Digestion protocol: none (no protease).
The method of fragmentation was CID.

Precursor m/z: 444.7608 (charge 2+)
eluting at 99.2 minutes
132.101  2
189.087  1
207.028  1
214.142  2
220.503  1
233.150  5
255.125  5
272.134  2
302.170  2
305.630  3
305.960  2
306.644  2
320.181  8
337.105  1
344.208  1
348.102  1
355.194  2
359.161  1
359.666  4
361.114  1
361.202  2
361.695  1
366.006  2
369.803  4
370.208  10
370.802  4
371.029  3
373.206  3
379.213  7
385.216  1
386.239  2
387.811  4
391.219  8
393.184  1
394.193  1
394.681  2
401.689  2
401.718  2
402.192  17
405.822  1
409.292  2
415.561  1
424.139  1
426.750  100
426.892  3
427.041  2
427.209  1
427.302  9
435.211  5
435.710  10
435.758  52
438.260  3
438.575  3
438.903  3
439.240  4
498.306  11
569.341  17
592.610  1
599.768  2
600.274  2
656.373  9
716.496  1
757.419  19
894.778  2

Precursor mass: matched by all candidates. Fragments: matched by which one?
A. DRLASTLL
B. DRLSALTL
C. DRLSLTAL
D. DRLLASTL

Chosen: D (DRLLASTL). The number of matched b and y ions is 5 for A, 7 for B, 5 for C and 11 for D.

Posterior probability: 0.99
Assignments:
132.101 y1
233.150 y2
320.181 y3
391.219 y4
272.134 b2
385.216 b3
498.306 b4
569.341 b5
656.373 b6
757.419 b7
379.213 b7++
302.170 y3-H2O
373.206 y4-H2O
370.208 b7-H2O++
435.758 parent-H2O++